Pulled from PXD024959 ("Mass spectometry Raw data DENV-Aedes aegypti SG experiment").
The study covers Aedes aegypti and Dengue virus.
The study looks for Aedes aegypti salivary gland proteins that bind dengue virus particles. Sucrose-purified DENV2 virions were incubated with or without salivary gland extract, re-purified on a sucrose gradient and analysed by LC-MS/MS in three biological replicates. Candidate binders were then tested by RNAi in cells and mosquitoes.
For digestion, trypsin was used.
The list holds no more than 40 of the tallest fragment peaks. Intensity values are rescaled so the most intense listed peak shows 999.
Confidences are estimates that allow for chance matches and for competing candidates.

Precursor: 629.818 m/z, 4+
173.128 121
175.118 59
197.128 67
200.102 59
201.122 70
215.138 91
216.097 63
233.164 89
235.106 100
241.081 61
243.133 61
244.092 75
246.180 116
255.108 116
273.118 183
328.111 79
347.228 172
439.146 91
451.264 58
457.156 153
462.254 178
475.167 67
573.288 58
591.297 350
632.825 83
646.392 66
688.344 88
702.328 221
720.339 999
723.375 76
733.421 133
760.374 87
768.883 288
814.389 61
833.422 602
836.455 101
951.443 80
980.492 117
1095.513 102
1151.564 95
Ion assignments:
246.18: y2 +VK
347.23: y3 +T
462.25: y4 +D
591.30: y5 +E
720.34: y6 +E
833.42: y7 +L
980.49: y8 +F
1095.51: y9 +D
273.12: b3 +GSQ
723.38: b7
836.46: b8 +L
768.88: b14++
573.29: y5-H2O
702.33: y6-H2O
255.11: b3-H2O
760.37: b14-NH3++
173.13: internal IS-CO
200.10: internal AQ
201.12: internal IS
215.14: internal LE-CO
216.10: internal SQ
243.13: internal LE
244.09: internal QD
451.26: internal ISLH
475.17: internal EEDT
Best candidate: GSQISLHLKEEAQDFLEEDTVK
Estimated confidence: very strong, 99%
Protein's organism: Aedes aegypti | Neutral mass: 2515.243 Da